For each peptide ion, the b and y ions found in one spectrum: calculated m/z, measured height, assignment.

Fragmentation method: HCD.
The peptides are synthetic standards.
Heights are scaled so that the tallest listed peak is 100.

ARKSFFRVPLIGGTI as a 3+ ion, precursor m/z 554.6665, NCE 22
132.1019 : 36 [y1]
233.1496 : 19 [y2]
290.1711 : 3 [y3]
347.1925 : 3 [y4]
447.2589 : 2 [b7(2+)]
460.2766 : 3 [y5]
496.7931 : 5 [b8(2+)]
545.3195 : 1 [b9(2+)]
601.8615 : 16 [b10(2+)]
658.4035 : 64 [b11(2+)]
670.4134 : 2 [y7]
686.9142 : 28 [b12(2+)]
715.4250 : 68 [b13(2+)]
765.9488 : 100 [b14(2+)]
769.4818 : 1 [y8]

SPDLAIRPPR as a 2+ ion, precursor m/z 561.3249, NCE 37
175.1190 : 29 [y1]
185.0921 : 14 [b2]
272.1717 : 3 [y2]
300.1190 : 39 [b3]
319.7085 : 1 [y5(2+)]
355.2270 : 4 [y6(2+)]
369.2245 : 38 [y3]
377.2163 : 2 [b7(2+)]
411.7690 : 100 [y7(2+)]
413.2031 : 9 [b4]
469.2825 : 12 [y8(2+)]
474.2691 : 2 [b9(2+)]
484.2402 : 12 [b5]
517.8089 : 22 [y9(2+)]
525.3256 : 6 [y4]
597.3243 : 3 [b6]
638.4097 : 6 [y5]
709.4468 : 9 [y6]
753.4254 : 10 [b7]
822.5308 : 2 [y7]
850.4781 : 1 [b8]
937.5578 : 4 [y8]
947.5309 : 2 [b9]

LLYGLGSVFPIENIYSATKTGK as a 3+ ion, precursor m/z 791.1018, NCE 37
147.1128 : 48 [y1]
204.1343 : 31 [y2]
227.1754 : 39 [b2]
305.1819 : 58 [y3]
433.2769 : 35 [y4]
447.2602 : 17 [b4]
534.3246 : 38 [y5]
605.3617 : 34 [y6]
692.3937 : 87 [y7]
711.3854 : 59 [y13(2+)]
784.9196 : 20 [y14(2+)]
855.4570 : 100 [y8]
968.5411 : 19 [y9]
1082.5841 : 36 [y10]
1211.6266 : 37 [y11]
1324.7107 : 18 [y12]
1403.7570 : 25 [b13]
1421.7634 : 77 [y13]